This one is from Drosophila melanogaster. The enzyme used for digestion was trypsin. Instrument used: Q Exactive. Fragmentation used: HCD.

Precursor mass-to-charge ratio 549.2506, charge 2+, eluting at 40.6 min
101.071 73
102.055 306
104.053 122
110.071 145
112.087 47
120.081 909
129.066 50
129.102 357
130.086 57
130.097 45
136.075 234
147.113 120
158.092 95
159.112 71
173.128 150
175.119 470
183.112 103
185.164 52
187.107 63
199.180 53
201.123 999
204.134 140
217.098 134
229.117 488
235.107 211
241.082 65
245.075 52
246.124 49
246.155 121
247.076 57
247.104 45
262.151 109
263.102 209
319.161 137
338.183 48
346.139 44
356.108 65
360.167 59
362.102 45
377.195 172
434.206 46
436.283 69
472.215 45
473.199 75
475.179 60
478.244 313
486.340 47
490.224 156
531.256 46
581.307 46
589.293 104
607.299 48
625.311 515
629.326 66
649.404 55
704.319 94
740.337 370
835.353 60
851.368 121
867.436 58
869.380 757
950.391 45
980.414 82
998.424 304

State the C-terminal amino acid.
R = arginine.

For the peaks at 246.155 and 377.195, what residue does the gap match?
Gap of 131.040 observed, consistent with residue mass 131.040 for methionine (M).

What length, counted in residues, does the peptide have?
9 residues.

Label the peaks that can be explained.
175.119,y1
246.155,y2
377.195,y3
478.244,y4
625.311,y5
740.337,y6
869.380,y7
998.424,y8
229.117,b2
158.092,y1-NH3
360.167,y3-NH3
607.299,y5-H2O
851.368,y7-H2O
980.414,y8-H2O
201.123,a2
235.107,int DF-CO
245.075,int ED
263.102,int DF
102.055,imm. E
104.053,imm. M
112.087,imm. R-NH3
120.081,imm. F

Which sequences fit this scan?
VEEDFTMAR (firm)

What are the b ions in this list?
b2.